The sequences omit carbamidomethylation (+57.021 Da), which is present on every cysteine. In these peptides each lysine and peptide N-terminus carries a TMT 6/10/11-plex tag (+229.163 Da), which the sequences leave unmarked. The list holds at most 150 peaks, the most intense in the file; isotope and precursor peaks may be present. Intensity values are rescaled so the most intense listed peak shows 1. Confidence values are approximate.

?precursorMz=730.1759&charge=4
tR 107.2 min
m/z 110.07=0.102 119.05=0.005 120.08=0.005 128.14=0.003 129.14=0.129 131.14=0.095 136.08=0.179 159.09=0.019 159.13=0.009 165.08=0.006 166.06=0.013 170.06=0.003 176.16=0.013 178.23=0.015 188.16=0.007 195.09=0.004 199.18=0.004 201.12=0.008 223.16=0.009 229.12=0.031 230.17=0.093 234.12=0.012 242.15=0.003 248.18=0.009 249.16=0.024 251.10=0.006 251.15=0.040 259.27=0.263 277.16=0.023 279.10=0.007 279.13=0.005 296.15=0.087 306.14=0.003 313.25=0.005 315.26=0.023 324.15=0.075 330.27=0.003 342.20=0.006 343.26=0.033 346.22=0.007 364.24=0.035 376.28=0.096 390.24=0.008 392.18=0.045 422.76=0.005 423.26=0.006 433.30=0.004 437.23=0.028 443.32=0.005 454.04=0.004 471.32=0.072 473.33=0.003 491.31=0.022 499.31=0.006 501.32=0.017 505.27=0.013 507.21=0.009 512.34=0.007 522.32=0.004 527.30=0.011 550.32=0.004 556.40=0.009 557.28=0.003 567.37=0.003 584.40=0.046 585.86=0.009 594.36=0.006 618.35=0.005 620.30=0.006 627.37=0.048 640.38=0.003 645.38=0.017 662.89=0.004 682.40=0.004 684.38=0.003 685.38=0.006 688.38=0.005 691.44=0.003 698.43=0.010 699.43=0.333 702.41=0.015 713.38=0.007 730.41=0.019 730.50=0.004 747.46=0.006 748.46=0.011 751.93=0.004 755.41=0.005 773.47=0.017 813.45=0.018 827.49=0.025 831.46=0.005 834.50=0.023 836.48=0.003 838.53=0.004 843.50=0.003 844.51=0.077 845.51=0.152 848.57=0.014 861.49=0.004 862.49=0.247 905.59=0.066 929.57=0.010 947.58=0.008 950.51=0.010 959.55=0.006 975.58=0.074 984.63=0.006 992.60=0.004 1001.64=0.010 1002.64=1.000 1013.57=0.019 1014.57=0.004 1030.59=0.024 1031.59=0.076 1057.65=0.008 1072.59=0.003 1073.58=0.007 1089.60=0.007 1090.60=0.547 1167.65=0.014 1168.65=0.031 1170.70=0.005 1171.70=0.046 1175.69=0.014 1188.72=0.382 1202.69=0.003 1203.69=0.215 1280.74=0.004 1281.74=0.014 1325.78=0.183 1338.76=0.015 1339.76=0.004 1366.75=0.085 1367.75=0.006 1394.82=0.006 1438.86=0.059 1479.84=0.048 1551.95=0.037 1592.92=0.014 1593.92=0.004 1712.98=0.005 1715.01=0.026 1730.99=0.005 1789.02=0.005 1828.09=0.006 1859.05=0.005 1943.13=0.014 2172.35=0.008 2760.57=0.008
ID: LQLDYLDLYLIHWPGKDK 0.99
Theoretical neutral mass: 2916.6722 Da; Share of listed intensity explained: 81%; Cleavages seen: 17 of 17; Taxon: Bacillus subtilis; Stretches of unproven order: none
Interpreted peaks:
- immonium H, 110.07
- tag reporter, 128.14
- tag reporter, 129.14
- tag reporter, 131.14
- immonium Y, 136.08
- immonium W, 159.09
- internal LD-CO, 201.12
- internal IH-CO, 223.16
- internal LD, 229.12
- tag ion, 230.17
- internal QL, 242.15
- internal YL-CO, 249.16
- internal DY-CO, 251.10
- internal IH, 251.15
- internal YL, 277.16
- internal DY, 279.10
- internal HW-CO, 296.15
- a1, 315.26
- internal HW, 324.15
- internal LDL, 342.20
- b1, 343.26
- internal LIH, 364.24
- y1, 376.28
- internal LYL, 390.24
- internal LDY, 392.18
- internal IHW, 437.23
- a2, 443.32
- b2, 471.32
- y2, 491.31
- internal LDYL, 505.27
- internal DYLD, 507.21
- internal PGK, 512.34
- internal YLIH, 527.30
- internal LIHW, 550.32
- a3, 556.40
- b3-NH3, 567.37
- b3, 584.40
- y6-H2O++, 585.86
- internal PGKD, 627.37
- b4-NH3, 682.40
- internal WPGK, 698.43
- b4, 699.43
- a5, 834.50
- y3, 848.57
- b5, 862.49
- y4, 905.59
- a6, 947.58
- b6, 975.58
- y5-H2O, 984.63
- y5, 1002.64
- b7-H2O, 1072.59
- b7-NH3, 1073.58
- b7, 1090.60
- y15++, 1167.65
- y6-NH3, 1171.70
- a8, 1175.69
- y6, 1188.72
- b8, 1203.69
- y7, 1325.78
- a9, 1338.76
- a9 M+1, 1339.76
- b9, 1366.75
- b9 M+1, 1367.75
- y8, 1438.86
- b10, 1479.84
- y9, 1551.95
- b11, 1592.92
- b11 M+1, 1593.92
- y10, 1715.01
- y11, 1828.09
- y12, 1943.13

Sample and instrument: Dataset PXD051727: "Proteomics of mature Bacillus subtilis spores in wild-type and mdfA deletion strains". Organism: Bacillus subtilis PY79. Recorded for this sample: strain: PY79; material: mature spores; extract: high pH reversed-phase peptide fraction; fraction: 7. enzyme=trypsin. The measurements were made on Orbitrap Fusion.